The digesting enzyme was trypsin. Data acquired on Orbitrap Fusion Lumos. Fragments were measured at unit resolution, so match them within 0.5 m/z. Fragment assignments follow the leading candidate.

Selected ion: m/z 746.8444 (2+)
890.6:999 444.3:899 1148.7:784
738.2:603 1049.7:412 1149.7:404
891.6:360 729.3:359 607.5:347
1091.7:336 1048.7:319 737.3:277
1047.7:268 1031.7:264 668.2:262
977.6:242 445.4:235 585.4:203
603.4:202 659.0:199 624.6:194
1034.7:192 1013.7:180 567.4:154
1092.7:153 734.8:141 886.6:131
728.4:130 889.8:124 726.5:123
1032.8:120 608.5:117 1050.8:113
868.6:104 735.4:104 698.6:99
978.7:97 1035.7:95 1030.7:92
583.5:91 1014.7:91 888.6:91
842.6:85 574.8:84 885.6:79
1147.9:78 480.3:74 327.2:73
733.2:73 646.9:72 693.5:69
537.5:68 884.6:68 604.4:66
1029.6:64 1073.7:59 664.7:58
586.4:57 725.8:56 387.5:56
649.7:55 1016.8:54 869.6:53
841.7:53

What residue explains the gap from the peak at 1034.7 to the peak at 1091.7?
Gap: 57.0 | Match: glycine (G) | Residue mass: 57.0

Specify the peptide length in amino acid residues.
It contains 15 residues.

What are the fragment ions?
890.6  y7
444.3  y4
1148.7  y11
738.2  prec-H2O^2
1049.7  b11
1149.7  y11 iso1
891.6  y7 iso1
607.5  y5
1091.7  y10
1031.7  b11-H2O
668.2  y13^2
977.6  y8
445.4  y4 iso1
585.4  b8-H2O
603.4  b8
624.6  y12^2
1034.7  y9
1092.7  y10 iso1
886.6  b10
1032.8  b11-H2O iso1
608.5  y5 iso1
1050.8  b11 iso1
868.6  b10-H2O
978.7  y8 iso1
1035.7  y9 iso1
327.2  b4-H2O
537.5  y10-H2O^2
604.4  b8 iso1
1073.7  y10-H2O
586.4  b8-H2O iso1
387.5  y3
1016.8  y9-H2O

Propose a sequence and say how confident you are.
ASSVGGGSPWYGPDR (very strong)